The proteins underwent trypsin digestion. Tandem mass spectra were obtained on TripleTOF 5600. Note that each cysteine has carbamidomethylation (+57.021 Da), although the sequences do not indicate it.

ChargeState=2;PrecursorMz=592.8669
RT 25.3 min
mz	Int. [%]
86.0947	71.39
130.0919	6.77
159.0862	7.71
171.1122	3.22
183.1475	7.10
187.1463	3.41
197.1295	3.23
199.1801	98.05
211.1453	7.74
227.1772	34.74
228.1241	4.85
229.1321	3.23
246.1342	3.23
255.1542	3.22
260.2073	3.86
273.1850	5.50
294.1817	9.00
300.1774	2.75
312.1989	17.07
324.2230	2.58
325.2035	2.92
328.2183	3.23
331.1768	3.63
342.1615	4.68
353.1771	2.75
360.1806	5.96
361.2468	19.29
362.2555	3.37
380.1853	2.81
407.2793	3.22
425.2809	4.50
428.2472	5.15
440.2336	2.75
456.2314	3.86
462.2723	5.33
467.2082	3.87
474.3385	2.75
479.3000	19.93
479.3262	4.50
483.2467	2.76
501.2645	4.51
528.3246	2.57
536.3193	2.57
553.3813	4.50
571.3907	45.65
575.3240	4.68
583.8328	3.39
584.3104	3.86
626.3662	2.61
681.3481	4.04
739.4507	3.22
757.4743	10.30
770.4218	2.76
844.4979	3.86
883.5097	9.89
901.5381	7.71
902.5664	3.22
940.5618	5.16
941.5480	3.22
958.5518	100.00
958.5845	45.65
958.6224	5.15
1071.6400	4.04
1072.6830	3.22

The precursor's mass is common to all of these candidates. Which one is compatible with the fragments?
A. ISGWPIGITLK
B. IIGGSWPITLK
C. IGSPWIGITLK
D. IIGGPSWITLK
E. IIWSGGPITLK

The answer is B, IIGGSWPITLK. Match counts for b and y ions: 4 for A, 11 for B, 5 for C, 8 for D and 7 for E.

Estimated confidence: secure, 99%
Peaks accounted for: 260.2073 y2+ | 361.2468 y3+ | 474.3385 y4+ | 571.3907 y5+ | 757.4743 y6+ | 844.4979 y7+ | 901.5381 y8+ | 958.5518 y9+ | 1071.6400 y10+ | 536.3193 y10++ | 227.1772 b2+ | 428.2472 b5+ | 130.0919 y1-NH3+ | 553.3813 y5-H2O+ | 739.4507 y6-H2O+ | 883.5097 y8-H2O+ | 940.5618 y9-H2O+ | 941.5480 y9-NH3+ | 199.1801 a2+ | 171.1122 internal IG | 211.1453 internal PI | 294.1817 internal PIT-H2O | 312.1989 internal PIT | 425.2809 internal PITL | 86.0947 imm(L/I) | 362.2555 y3+ isotope